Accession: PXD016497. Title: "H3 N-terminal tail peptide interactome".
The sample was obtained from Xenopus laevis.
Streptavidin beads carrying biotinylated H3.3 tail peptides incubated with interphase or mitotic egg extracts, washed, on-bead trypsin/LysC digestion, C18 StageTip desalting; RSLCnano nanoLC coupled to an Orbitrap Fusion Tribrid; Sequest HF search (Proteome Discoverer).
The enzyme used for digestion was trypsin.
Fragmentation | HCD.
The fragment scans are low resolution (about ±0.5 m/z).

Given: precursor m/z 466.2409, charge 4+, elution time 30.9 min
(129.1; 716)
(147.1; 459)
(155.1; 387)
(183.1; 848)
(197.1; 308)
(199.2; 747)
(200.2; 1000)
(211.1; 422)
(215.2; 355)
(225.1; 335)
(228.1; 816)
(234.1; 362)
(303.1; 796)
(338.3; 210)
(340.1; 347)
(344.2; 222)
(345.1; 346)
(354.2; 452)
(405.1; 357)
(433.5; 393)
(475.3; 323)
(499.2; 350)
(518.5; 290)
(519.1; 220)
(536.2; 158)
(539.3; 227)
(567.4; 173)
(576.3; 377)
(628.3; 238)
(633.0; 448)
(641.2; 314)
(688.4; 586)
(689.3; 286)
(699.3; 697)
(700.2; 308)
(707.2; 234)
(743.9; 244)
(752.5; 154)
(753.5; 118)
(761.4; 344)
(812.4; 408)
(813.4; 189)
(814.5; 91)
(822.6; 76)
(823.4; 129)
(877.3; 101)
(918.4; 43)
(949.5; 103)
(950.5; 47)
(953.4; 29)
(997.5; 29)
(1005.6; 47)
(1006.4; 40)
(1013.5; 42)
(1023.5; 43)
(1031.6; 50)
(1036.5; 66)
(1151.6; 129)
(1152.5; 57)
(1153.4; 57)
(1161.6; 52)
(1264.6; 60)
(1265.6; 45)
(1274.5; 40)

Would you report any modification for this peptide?
Negative.

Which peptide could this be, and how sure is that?
LNIEQIDSHIAEHQSK
Probability: 0.99
Also possible: none in contention

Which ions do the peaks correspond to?
147.1 is y1 +K, 234.1 is y2 +S, 499.2 is y4 +HQ, 628.3 is y5 +E, 699.3 is y6 +A, 812.4 is y7 +I, 949.5 is y8 +H, 475.3 is y8^2+, 1036.5 is y9 +S, 518.5 is y9^2+, 1151.6 is y10 +D, 576.3 is y10^2+, 1264.6 is y11 +I, 633.0 is y11^2+, 761.4 is y13^2+ +EQ, 228.1 is b2 +LN, 129.1 is y1-H2O, 344.2 is y3-H2O, 567.4 is y10-H2O^2+, 752.5 is y13-H2O^2+, 211.1 is b2-NH3, 200.2 is a2, 700.2 is y6 isotope, 813.4 is y7 isotope, 950.5 is y8 isotope, 1152.5 is y10 isotope, 1265.6 is y11 isotope

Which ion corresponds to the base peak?
Ion: a2. m/z: 200.2. Corresponds to the first 2 residues (LN), charge 1+, minus CO.

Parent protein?
Structural maintenance of chromosomes protein 4 (smc4, P50532), residues 1010 to 1025 (not unique: other genes encoding it, 2).